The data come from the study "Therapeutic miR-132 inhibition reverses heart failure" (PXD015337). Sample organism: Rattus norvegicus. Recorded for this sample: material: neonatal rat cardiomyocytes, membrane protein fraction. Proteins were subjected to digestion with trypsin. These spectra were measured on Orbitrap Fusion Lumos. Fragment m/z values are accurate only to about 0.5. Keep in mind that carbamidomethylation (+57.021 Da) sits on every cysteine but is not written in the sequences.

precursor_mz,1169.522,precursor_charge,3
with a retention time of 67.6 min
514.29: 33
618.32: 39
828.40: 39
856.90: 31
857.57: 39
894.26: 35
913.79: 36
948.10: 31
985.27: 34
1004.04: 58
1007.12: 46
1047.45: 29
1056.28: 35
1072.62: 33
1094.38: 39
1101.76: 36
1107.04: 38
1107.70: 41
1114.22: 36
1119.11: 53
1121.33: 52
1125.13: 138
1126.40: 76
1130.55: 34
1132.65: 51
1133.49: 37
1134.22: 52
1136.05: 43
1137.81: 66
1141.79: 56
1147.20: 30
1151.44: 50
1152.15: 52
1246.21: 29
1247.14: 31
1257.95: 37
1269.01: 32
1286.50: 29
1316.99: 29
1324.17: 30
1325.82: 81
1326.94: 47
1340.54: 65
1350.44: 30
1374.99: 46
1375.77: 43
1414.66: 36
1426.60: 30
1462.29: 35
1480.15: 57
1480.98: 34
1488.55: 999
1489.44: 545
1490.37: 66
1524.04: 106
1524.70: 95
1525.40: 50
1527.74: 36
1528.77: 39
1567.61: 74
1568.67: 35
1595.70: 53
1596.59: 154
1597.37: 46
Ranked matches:
1) MGQGSAPEVNFTFEGEIGKNPDEEDNTFYQR	probable, 90%
Chemical formula: C151H220N40O55S
Share of listed intensity explained: 33%
Cleavages seen: 7 of 30
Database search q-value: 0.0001
From protein: Latexin (Lxn, Q64361)
Taxon: Rattus norvegicus
Precursor neutral mass: 3505.544 Da
Residues the ladder does not order: M1-Q3, G4-S5, P7-V9, N10-K19, P21-E23, E24-R31
Peak labels: y25++ = 1488.55, y26++ = 1524.04, a15 = 1524.70, y22++ = 1325.82, y28++ = 1595.70, y12 isotope = 1528.77, y12 = 1527.74, b6-H2O = 514.29, y8 = 1072.62, b20++ = 1047.45